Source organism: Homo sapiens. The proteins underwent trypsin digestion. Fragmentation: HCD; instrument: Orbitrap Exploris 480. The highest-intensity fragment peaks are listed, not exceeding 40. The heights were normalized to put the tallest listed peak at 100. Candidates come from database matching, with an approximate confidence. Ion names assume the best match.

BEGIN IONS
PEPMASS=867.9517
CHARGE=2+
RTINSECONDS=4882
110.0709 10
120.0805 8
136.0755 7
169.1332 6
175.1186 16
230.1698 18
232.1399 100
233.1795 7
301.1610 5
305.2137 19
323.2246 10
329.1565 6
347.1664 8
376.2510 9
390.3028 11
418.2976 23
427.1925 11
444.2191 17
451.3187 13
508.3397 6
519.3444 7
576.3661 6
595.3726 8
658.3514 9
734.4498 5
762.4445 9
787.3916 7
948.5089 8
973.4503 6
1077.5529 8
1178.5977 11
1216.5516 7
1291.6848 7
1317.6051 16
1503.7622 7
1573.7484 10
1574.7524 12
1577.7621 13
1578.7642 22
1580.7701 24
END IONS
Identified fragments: 175.1186 y1 | 232.1399 y2 | 305.2137 whole tag | 329.1565 y3-H2O | 347.1664 y3 | 390.3028 a1 | 418.2976 b1 | 427.1925 y4-NH3 | 444.2191 y4 | 519.3444 b2 | 576.3661 b3 | 658.3514 y6 | 734.4498 a4 | 762.4445 b4 | 787.3916 y7 | 948.5089 b6 | 973.4503 y9 | 1077.5529 b7 | 1178.5977 b8 | 1216.5516 y11 | 1291.6848 b9 | 1317.6051 y12 | 1503.7622 b11
Call: [+304.2071]-ITGWGEETLPDGR
Posterior probability: 0.99
Other possibilities: nothing close
Chemical formula: C70[13C]7H120N18[15N]2O25
Theoretical neutral mass: 1733.8909 Da
Mass error: -1.2 ppm
Matched intensity: 63%
Bonds covered: 11 of 12
Protein match: Tubulointerstitial nephritis antigen-like (TINAGL1, Q9GZM7)
Residues: 404-416
Protein's organism: Homo sapiens
Stretches of unproven order: G5-E6